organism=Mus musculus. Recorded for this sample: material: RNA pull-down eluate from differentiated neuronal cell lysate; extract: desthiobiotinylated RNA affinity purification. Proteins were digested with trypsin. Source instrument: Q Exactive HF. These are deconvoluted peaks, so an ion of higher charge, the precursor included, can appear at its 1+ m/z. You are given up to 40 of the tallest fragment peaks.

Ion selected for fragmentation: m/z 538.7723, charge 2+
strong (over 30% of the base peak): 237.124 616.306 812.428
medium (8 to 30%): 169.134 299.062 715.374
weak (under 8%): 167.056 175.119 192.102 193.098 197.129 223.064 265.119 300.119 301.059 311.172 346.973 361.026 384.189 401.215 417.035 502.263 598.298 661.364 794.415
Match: TYPVNTPER [0.99]
Modifications: none
Formula: C47H73N13O16
Theoretical neutral mass: 1075.5298 Da
Bonds covered: 6 of 8
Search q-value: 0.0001
From protein: DnaJ homolog subfamily C member 2 (Dnajc2, P54103)
Annotated peaks: {"int PV-CO": 169.134, "y1": 175.119, "int PV": 197.129, "a2": 237.124, "b2": 265.119, "int PVN": 311.172, "y3-NH3": 384.189, "y3": 401.215, "y4": 502.263, "y5-H2O": 598.298, "y5": 616.306, "y6": 715.374, "y7-H2O": 794.415, "y7": 812.428}